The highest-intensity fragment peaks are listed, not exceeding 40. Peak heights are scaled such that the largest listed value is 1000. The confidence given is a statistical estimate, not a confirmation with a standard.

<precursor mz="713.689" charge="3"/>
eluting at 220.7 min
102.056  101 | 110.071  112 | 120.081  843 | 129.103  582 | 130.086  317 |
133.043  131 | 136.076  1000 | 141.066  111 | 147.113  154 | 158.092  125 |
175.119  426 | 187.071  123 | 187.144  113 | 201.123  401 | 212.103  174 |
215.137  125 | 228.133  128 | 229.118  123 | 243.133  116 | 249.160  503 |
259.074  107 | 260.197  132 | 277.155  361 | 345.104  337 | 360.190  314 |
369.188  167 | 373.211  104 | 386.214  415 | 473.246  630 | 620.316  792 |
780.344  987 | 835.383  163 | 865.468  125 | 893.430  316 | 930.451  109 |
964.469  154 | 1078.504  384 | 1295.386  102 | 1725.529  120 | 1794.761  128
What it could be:
1. LYTLDGGDIINALC[Carbamidomethyl]FSPNR - high, 99%
Mods: carbamidomethylation on C14; Elemental formula: C94H147N25O30S; Theoretical neutral mass: 2138.0466 Da; Bond coverage: 10 of 18; Source protein: Small ribosomal subunit protein RACK1 (RACK1, P63244); Residues: 227-245; Residues whose order the peaks leave open: L1-Y2, T3-D8, P17-N18
Fragment matches: 120.081 is imm F, 133.043 is imm C(cam), 136.076 is imm Y, 158.092 is y1-NH3, 175.119 is y1, 201.123 is LD-CO internal, 212.103 is PN internal, 228.133 is IN internal, 229.118 is LD internal, 249.160 is a2, 277.155 is b2, 345.104 is DGGD internal, 360.190 is b3-H2O, 369.188 is y3-NH3, 386.214 is y3, 473.246 is y4, 620.316 is y5, 780.344 is y6, 835.383 is b8, 893.430 is y7, 930.451 is b9-H2O, 964.469 is y8, 1078.504 is y9

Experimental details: The specimen is from Homo sapiens. Experimental condition: strain: HUVEC (primary human umbilical vein endothelial cells); material: endothelial cells; treatment: interleukin 1-beta; extract: nuclear protein fraction; method: label-free DDA, Q Exactive. Fragmentation was carried out by HCD.